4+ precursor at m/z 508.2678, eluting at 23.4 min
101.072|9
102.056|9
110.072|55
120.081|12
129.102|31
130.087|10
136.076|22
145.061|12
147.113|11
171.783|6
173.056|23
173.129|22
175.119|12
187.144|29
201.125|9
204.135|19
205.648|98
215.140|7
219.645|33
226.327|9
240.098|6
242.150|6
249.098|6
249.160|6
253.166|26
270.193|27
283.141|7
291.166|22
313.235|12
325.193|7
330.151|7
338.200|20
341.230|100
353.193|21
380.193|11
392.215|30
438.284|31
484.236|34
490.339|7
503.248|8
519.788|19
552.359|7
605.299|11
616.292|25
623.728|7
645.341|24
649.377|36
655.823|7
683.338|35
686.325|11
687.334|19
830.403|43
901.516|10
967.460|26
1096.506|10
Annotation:
y(1)	147.113
y(2)	204.135
y(3)	291.166
y(4)	392.215
y(6)	683.338
y(7)	830.403
y(8)	967.460
y(8)^2+	484.236
y(9)	1096.506
y(10)^2+	605.299
y(11)^2+	655.823
b(2)	270.193
b(3)	341.230
b(4)	438.284
b(4)^2+	219.645
b(6)	649.377
b(6)^2+	325.193
y(1)-H2O	129.102
y(1)-NH3	130.087
y(5)-NH3	503.248
b(2)-NH3	253.166
a(3)	313.235
SG internal	145.061
TL-CO internal	187.144
TL internal	215.140
PNA internal	283.141
LEH internal	380.193
Q immonium	101.072
E immonium	102.056
H immonium	110.072
F immonium	120.081
Y immonium	136.076
Sequence: LRAPPNATLEHFYQTSGK (firm, 99%)
Error: +2.0 ppm
Matched intensity: 66%
Backbone bonds with an ion: 14 of 17
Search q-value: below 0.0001
Protein: Ceramide synthase 2 (Cers2, Q924Z4)
Position in protein: 76-93
Taxon: Mus musculus

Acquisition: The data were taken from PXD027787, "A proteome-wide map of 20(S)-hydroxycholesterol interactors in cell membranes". The sample was sourced from Mus musculus. The sample: strain: NIH3T3; material: cell lysate; extract: biotinylated 20(S)-hydroxycholesterol probe pulldown. Protease used: trypsin. Fragmented by HCD.